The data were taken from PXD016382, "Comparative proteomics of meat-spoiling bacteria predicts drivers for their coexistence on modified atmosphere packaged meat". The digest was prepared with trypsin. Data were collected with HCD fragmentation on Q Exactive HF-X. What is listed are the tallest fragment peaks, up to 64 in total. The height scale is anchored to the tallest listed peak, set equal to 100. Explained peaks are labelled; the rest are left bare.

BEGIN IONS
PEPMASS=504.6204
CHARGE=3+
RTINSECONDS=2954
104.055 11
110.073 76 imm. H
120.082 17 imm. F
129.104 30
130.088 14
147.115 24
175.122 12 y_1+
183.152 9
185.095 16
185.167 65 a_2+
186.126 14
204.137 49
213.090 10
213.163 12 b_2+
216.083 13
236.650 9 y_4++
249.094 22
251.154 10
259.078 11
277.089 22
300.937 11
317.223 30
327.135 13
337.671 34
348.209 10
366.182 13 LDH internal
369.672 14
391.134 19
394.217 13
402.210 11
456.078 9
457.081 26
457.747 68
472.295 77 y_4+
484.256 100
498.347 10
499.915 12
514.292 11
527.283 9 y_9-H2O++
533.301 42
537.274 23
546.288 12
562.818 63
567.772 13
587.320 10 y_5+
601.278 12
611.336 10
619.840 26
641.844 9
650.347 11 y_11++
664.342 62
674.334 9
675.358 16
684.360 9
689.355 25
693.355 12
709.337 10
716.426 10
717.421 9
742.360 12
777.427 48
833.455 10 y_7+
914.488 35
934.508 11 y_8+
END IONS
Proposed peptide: VILDHTFVDPSLR
Probability: 99%
Close rivals: none
Modifications: none | Molecular formula: C69H110N18O20 | Theoretical neutral mass: 1510.8144 Da | Precursor error: +16.5 ppm | Backbone bonds with an ion: 6 of 12 | Order not fixed by the main ion series: V1-I2, L3-H5, F7-V8, P10-L12